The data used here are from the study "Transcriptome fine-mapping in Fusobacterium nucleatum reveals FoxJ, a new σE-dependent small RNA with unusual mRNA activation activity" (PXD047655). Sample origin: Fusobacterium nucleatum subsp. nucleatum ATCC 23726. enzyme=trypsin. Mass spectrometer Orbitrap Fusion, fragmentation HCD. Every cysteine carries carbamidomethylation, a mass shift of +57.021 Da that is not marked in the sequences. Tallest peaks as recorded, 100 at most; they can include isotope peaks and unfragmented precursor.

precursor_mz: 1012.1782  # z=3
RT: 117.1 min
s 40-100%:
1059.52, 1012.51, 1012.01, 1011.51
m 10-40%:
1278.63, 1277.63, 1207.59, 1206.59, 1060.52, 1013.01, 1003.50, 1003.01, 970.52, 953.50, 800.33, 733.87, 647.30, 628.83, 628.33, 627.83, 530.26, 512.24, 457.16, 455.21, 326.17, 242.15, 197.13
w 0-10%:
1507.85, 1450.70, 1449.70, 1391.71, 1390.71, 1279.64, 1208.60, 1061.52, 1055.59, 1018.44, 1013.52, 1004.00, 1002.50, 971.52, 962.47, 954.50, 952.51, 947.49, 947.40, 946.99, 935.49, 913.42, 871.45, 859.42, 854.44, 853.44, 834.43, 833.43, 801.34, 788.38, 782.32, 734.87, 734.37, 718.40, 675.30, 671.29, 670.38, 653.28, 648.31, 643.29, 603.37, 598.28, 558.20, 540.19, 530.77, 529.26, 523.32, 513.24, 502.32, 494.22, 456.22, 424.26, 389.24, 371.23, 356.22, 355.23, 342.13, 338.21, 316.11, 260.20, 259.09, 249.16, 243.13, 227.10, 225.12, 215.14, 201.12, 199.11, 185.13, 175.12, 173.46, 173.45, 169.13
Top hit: LQISLDNSVPVEEGYIAFPEDDTIEIK (very high, 99%)
PTMs: none
Theoretical neutral mass: 3033.5070 Da
Precursor error: +1.9 ppm
Share of listed intensity explained: 42%
Neutral mass: 3033.513 Da
Ions assigned: b2-NH3 at 225.12, b2 at 242.15, y2 at 260.20, int. EEG at 316.11, int. PVE at 326.17, b3-NH3 at 338.21, int. PED at 342.13, b3 at 355.23, int. IEI at 356.22, y3-H2O at 371.23, y3 at 389.24, b4-H2O at 424.26, int. PVEE at 455.21, int. PVEE M+1 at 456.22, int. PEDD at 457.16, y4 at 502.32, int. PVEEG at 512.24, int. PVEEG M+1 at 513.24, y9++ at 530.26, y9++ M+1 at 530.77, int. PEDDT at 558.20, y5 at 603.37, b6 at 670.38, int. PEDDTI at 671.29, int. PVEEGY at 675.30, y6 at 718.40, y7 at 833.43, y7 M+1 at 834.43, b8-H2O at 853.44, b8 at 871.45, b9-H2O at 952.51, b9-NH3 at 953.50, b9-NH3 M+1 at 954.50, y8 at 962.47, b9 at 970.52, b9 M+1 at 971.52, y9 at 1059.52, y9 M+1 at 1060.52, y9 M+2 at 1061.52, y10 at 1206.59, y10 M+1 at 1207.59, y10 M+2 at 1208.60, y11 at 1277.63, y11 M+1 at 1278.63, y11 M+2 at 1279.64, y12 at 1390.71, y12 M+1 at 1391.71